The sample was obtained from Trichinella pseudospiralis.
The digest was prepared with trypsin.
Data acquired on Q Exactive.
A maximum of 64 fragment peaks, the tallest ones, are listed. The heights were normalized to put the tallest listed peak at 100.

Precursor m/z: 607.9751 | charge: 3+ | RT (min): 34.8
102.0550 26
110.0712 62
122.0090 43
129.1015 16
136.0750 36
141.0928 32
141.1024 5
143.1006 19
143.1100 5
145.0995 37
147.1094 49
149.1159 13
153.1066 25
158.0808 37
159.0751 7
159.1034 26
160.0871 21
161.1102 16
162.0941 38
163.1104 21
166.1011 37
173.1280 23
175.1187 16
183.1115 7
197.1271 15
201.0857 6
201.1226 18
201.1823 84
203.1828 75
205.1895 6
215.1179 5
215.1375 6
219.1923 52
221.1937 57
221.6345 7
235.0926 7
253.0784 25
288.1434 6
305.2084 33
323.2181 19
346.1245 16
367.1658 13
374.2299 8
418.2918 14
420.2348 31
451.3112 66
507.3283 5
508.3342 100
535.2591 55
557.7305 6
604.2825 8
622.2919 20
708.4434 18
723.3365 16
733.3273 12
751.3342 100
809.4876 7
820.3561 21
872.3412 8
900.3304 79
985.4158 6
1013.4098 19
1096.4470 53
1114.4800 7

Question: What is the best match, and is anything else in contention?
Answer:
1. (itraq8)-DDSEC(mmts)LTVTGK(itraq8) - 99%

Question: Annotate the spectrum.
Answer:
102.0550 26 imm. E
110.0712 62 n/a
122.0090 43 n/a
129.1015 16 n/a
136.0750 36 n/a
141.0928 32 n/a
141.1024 5 n/a
143.1006 19 n/a
143.1100 5 n/a
145.0995 37 n/a
147.1094 49 n/a
149.1159 13 n/a
153.1066 25 n/a
158.0808 37 n/a
159.0751 7 n/a
159.1034 26 n/a
160.0871 21 n/a
161.1102 16 n/a
162.0941 38 n/a
163.1104 21 n/a
166.1011 37 n/a
173.1280 23 n/a
175.1187 16 n/a
183.1115 7 n/a
197.1271 15 n/a
201.0857 6 n/a
201.1226 18 n/a
201.1823 84 n/a
203.1828 75 n/a
205.1895 6 n/a
215.1179 5 n/a
215.1375 6 n/a
219.1923 52 n/a
221.1937 57 n/a
221.6345 7 n/a
235.0926 7 n/a
253.0784 25 n/a
288.1434 6 n/a
305.2084 33 whole tag
323.2181 19 n/a
346.1245 16 n/a
367.1658 13 n/a
374.2299 8 n/a
418.2918 14 n/a
420.2348 31 b(1)
451.3112 66 y(1)
507.3283 5 n/a
508.3342 100 y(2)
535.2591 55 b(2)
557.7305 6 n/a
604.2825 8 b(3)-H2O
622.2919 20 b(3)
708.4434 18 y(4)
723.3365 16 a(4)
733.3273 12 b(4)-H2O
751.3342 100 b(4)
809.4876 7 y(5)
820.3561 21 n/a
872.3412 8 n/a
900.3304 79 b(5)
985.4158 6 a(6)
1013.4098 19 b(6)
1096.4470 53 b(7)-H2O
1114.4800 7 n/a

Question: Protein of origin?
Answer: Protein-L-isoaspartate(D-aspartate) O-methyltransferase (Pcmt1, A0A0V1FCW9), residues 387 to 397; the same sequence is also encoded elsewhere (other genes: 1).

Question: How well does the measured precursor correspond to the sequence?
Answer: From the calculated m/z, 607.9776, an error of -4.1 ppm follows.

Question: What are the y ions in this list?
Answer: y1, y2, y4 and y5.

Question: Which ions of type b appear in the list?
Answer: b1, b2, b3, b4, b5 and b6.